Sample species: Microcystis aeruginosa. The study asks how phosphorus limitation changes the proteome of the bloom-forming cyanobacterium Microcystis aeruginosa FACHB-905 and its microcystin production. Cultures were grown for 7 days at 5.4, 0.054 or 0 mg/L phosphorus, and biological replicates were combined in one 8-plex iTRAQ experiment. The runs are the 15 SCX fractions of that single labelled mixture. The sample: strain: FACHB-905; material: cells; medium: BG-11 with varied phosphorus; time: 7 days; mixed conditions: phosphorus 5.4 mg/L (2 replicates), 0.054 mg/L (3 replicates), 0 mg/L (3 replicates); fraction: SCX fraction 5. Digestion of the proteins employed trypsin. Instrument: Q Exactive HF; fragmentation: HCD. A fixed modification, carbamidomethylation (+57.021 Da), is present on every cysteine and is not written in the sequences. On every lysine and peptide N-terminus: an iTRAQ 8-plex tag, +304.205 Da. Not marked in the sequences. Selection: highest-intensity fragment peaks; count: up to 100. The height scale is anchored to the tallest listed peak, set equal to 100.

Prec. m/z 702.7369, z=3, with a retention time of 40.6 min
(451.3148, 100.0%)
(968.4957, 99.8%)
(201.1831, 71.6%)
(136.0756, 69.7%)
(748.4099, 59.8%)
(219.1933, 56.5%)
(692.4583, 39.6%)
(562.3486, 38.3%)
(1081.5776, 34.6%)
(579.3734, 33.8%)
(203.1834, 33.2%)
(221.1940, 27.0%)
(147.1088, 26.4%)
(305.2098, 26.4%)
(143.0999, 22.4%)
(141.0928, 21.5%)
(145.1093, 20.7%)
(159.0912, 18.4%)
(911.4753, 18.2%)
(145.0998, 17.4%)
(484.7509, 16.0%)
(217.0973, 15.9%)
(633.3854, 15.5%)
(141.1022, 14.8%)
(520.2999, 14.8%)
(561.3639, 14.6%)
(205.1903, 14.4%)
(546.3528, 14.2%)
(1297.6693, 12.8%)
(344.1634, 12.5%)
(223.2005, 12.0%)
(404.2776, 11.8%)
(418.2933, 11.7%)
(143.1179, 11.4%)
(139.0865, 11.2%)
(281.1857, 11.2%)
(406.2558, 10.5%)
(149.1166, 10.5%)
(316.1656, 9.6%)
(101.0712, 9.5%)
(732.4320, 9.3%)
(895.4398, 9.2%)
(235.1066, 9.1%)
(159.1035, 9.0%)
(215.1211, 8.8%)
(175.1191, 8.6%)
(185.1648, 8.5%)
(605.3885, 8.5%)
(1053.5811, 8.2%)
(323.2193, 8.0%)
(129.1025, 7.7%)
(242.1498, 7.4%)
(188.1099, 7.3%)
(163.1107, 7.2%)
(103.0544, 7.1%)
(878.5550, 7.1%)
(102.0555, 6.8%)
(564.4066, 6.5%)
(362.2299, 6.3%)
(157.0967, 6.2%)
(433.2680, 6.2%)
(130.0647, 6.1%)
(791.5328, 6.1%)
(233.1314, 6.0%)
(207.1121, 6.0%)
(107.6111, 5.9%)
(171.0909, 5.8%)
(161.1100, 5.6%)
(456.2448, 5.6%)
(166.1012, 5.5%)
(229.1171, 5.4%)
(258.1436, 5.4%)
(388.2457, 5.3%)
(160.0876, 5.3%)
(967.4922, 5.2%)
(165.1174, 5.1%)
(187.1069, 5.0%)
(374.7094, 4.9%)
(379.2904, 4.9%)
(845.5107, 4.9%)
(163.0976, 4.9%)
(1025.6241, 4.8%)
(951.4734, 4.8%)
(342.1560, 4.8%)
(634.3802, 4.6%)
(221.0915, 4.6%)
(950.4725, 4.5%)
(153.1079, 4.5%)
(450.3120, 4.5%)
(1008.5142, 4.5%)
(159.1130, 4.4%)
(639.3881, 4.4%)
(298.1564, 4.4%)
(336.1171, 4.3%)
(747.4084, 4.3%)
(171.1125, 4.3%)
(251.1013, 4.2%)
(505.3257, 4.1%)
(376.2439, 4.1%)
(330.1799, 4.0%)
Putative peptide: TNLDYGIFSVIQK
Reliability: confident, 99%
Mods: only the fixed ones; Molecular formula: C83[13C]14H156N22[15N]2O27; Error: -4.4 ppm; Bonds covered: 12 of 12; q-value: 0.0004; Species: Microcystis aeruginosa; Precursor neutral mass: 2105.189 Da; Order taken from the database: none
Explained peaks: Imm-Q = 101.0712; Imm-Y = 136.0756; int GI-CO = 143.1179; int SV-CO = 159.1130; int GI = 171.1125; int SV = 187.1069; int FS-CO = 207.1121; int FS-H2O = 217.0973; int YG = 221.0915; int LD = 229.1171; int FS = 235.1066; int IQ = 242.1498; cleaved tag = 305.2098; int DYG = 336.1171; b1 = 406.2558; y1 = 451.3148; b2 = 520.2999; y2-H2O = 561.3639; y2-NH3 = 562.3486; y2 = 579.3734; a3 = 605.3885; b3 = 633.3854; y3 = 692.4583; b4 = 748.4099; y4 = 791.5328; y5 = 878.5550; b5 = 911.4753; b6-H2O = 950.4725; b6-NH3 = 951.4734; b6 = 968.4957; y6 = 1025.6241; a7 = 1053.5811; b7 = 1081.5776; b9-H2O = 1297.6693